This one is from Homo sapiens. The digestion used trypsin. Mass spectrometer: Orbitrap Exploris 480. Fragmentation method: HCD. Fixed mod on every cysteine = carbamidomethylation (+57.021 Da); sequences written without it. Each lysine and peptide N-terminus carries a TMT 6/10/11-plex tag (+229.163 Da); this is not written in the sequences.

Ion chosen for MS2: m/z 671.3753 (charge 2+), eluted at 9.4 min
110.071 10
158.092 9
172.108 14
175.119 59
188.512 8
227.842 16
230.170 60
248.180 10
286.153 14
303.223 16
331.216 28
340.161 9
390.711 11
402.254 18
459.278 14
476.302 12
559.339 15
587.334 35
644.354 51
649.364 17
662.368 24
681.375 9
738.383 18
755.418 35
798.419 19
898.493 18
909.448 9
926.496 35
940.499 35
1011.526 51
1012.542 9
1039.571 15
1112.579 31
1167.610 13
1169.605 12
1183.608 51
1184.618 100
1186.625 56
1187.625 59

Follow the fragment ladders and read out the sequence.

For precursor m/z 671.3753 and charge 2+: neutral mass 1340.736 Da.

Starting from water plus a proton (19.018), the y series reads from the C-terminus:
y1 175.119: +156.101 = R
y? 755.418: +580.299 = unidentified residues
y? 940.499: +185.081 = possibly A + N, or G + Q
y? 1011.526: +71.027 = A
Intact peptide (MH+) less the final y ion: 330.22 = T with the terminal +229.16

Beginning at a proton (1.007), read the b ions from the N-terminus:
b1 331.216: +330.209 = T with the terminal +229.16
b2 402.254: +71.038 = A
b3 459.278: +57.024 = G
b4 587.334: +128.056 = Q
b5 644.354: +57.020 = G
b7 798.419: +154.065 = possibly G + P
b8 926.496: +128.077 = Q
b9 1039.571: +113.075 = L/I
b10 1167.610: +128.039 = Q
How far from the last b ion to MH+ minus water? 156.12 = R

These singly charged ions give only part of the sequence: TAGQG<gap 154.065>QLQR. Each L may be isoleucine.

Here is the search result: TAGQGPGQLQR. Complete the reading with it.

154.065 = PG (calculated 154.074)
Its calculated mass is 1340.736 Da, and the precursor gives 1340.736.

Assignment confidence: 99%
Identified fragments:
y1-NH3	158.092
y1	175.119
intact tag	230.170
y2-NH3	286.153
a1	303.223
b1	331.216
internal GQGP	340.161
b2	402.254
b3	459.278
a4	559.339
b4	587.334
b5	644.354
parent-H2O^2	662.368
y6-NH3	681.375
y7-NH3	738.383
y7	755.418
b7	798.419
a8	898.493
b8-NH3	909.448
b8	926.496
y9	940.499
y10	1011.526
b9	1039.571
b10	1167.610